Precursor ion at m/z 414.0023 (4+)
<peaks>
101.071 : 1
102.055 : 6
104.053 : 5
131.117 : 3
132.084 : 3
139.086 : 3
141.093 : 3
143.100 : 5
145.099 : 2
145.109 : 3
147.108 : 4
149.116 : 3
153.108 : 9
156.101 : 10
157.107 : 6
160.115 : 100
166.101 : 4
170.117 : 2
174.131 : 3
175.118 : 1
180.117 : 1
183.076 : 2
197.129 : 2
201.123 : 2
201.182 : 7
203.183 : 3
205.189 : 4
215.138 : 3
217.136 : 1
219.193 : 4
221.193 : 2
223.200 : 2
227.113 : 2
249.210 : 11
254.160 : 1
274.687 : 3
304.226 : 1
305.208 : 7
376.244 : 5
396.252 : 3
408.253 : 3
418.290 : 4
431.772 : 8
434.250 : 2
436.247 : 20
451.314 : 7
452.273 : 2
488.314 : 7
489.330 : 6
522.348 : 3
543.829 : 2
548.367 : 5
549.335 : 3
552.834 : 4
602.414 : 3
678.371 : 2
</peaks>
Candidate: [+304.2054]-MIELASRPK[+304.2054]
Match confidence: almost certain
Mods: an iTRAQ 8-plex tag on the N-terminus and an iTRAQ 8-plex tag on K9 | Share of listed intensity explained: 26% | Source protein: Apoptosis-inducing factor 1, mitochondrial (A0A1I9J7Y8) | Taxon: Ctenopharyngodon idella
Fragment assignments: 102.055 [immonium E], 104.053 [immonium M], 274.687 [y2 2+], 305.208 [tag ion], 396.252 [y4 2+], 408.253 [a1], 431.772 [y5 2+], 436.247 [b1], 451.314 [y1], 488.314 [y6 2+], 543.829 [y7-H2O 2+], 548.367 [y2], 549.335 [b2], 552.834 [y7 2+], 678.371 [b3]

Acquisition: Proteolytic enzyme: trypsin. The measurements were made on Q Exactive.